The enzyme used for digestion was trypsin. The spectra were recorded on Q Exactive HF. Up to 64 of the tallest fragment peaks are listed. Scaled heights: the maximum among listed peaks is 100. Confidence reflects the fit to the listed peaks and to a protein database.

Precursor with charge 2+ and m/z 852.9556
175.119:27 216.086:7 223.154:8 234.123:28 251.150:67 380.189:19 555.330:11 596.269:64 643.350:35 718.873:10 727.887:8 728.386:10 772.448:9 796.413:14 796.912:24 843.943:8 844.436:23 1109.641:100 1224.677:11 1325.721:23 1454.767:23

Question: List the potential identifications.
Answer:
1. LHETDPLQKPKQDR 0.99

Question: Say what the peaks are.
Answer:
175.119  y1
223.154  a2
251.150  b2
380.189  b3
555.330  y9++
596.269  b5
643.350  y5
718.873  y12-H2O++
727.887  y12++
728.386  y12++ isotope
796.413  y13++
796.912  y13++ isotope
843.943  precursor-H2O++
844.436  precursor-NH3++
1109.641  y9
1224.677  y10
1325.721  y11
1454.767  y12

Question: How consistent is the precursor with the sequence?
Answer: theoretical_mz=852.9550; error=+0.7 ppm.

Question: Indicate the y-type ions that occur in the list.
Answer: y1, y5, y9, y10, y11, y12 and y13.

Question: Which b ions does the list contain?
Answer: b2, b3 and b5.